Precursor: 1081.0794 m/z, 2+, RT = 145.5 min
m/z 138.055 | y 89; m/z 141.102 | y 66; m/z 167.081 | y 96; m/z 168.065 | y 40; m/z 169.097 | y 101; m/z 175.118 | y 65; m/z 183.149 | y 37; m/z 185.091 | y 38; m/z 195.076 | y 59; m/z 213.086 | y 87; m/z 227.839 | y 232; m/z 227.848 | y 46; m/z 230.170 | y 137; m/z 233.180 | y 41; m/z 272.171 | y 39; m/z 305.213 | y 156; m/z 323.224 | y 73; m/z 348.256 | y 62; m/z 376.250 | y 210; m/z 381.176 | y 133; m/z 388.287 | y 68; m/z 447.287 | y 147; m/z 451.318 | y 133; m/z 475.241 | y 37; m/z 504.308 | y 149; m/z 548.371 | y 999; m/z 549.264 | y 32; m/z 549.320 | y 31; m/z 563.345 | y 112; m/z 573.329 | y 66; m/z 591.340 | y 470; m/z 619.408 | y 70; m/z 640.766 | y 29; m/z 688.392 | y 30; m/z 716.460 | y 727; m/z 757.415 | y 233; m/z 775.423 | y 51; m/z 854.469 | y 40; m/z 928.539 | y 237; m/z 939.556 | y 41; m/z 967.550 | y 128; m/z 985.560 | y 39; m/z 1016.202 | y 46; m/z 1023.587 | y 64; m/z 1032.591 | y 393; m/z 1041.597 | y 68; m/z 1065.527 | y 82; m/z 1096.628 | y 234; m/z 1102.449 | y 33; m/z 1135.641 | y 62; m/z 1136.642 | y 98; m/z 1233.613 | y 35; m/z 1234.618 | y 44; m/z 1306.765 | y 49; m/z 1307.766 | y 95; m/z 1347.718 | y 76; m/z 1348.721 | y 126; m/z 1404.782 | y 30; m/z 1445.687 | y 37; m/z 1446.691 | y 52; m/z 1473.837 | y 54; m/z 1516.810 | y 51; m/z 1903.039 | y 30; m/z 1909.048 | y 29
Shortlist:
1) (+304.21)-AAGSPS(+79.97)PLPAPDPAPK(+304.21) [99%]
PTMs: a TMTpro tag on the N-terminus, phosphorylation on S6 and a TMTpro tag on K16
Theoretical neutral mass: 2160.1477 Da
Error: -1.6 ppm
Matched peaks:
m/z 138.055 | y 89 | annotation ?; m/z 141.102 | y 66 | annotation internal-PA-CO; m/z 167.081 | y 96 | annotation internal-SP-H2O; m/z 168.065 | y 40 | annotation ?; m/z 169.097 | y 101 | annotation internal-PA; m/z 175.118 | y 65 | annotation ?; m/z 183.149 | y 37 | annotation ?; m/z 185.091 | y 38 | annotation internal-SP; m/z 195.076 | y 59 | annotation ?; m/z 213.086 | y 87 | annotation internal-PD; m/z 227.839 | y 232 | annotation ?; m/z 227.848 | y 46 | annotation ?; m/z 230.170 | y 137 | annotation ?; m/z 233.180 | y 41 | annotation ?; m/z 272.171 | y 39 | annotation ?; m/z 305.213 | y 156 | annotation whole tag; m/z 323.224 | y 73 | annotation ?; m/z 348.256 | y 62 | annotation a1; m/z 376.250 | y 210 | annotation b1; m/z 381.176 | y 133 | annotation internal-PAPD; m/z 388.287 | y 68 | annotation ?; m/z 447.287 | y 147 | annotation b2; m/z 451.318 | y 133 | annotation y1; m/z 475.241 | y 37 | annotation ?; m/z 504.308 | y 149 | annotation b3; m/z 548.371 | y 999 | annotation y2; m/z 549.264 | y 32 | annotation internal-PAPDPA; m/z 549.320 | y 31 | annotation ?; m/z 563.345 | y 112 | annotation a4; m/z 573.329 | y 66 | annotation b4-H2O; m/z 591.340 | y 470 | annotation b4; m/z 619.408 | y 70 | annotation y3; m/z 640.766 | y 29 | annotation ?; m/z 688.392 | y 30 | annotation b5; m/z 716.460 | y 727 | annotation y4; m/z 757.415 | y 233 | annotation b6-H3PO4; m/z 775.423 | y 51 | annotation ?; m/z 854.469 | y 40 | annotation b7-H3PO4; m/z 928.539 | y 237 | annotation y6; m/z 939.556 | y 41 | annotation ?; m/z 967.550 | y 128 | annotation b8-H3PO4; m/z 985.560 | y 39 | annotation ?; m/z 1016.202 | y 46 | annotation ?; m/z 1023.587 | y 64 | annotation ?; m/z 1032.591 | y 393 | annotation ?; m/z 1041.597 | y 68 | annotation ?; m/z 1065.527 | y 82 | annotation b8; m/z 1096.628 | y 234 | annotation y8; m/z 1102.449 | y 33 | annotation ?; m/z 1135.641 | y 62 | annotation b10-H3PO4; m/z 1136.642 | y 98 | annotation ?; m/z 1233.613 | y 35 | annotation b10; m/z 1234.618 | y 44 | annotation b10 isotope; m/z 1306.765 | y 49 | annotation y10; m/z 1307.766 | y 95 | annotation ?; m/z 1347.718 | y 76 | annotation b12-H3PO4; m/z 1348.721 | y 126 | annotation ?; m/z 1404.782 | y 30 | annotation ?; m/z 1445.687 | y 37 | annotation b12; m/z 1446.691 | y 52 | annotation b12 isotope; m/z 1473.837 | y 54 | annotation ?; m/z 1516.810 | y 51 | annotation ?; m/z 1903.039 | y 30 | annotation ?; m/z 1909.048 | y 29 | annotation ?

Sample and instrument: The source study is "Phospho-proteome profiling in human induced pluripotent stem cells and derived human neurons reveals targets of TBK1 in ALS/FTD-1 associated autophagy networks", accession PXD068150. The sample comes from Homo sapiens. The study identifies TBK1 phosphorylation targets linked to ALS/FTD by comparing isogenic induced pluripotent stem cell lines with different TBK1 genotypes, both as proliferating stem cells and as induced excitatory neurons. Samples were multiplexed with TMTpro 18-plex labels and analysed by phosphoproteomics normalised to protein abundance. Sample details: method: TMTpro 18-plex, Orbitrap HCD MS2. Proteins were cut into peptides with trypsin. The technique used to fragment the peptides was HCD.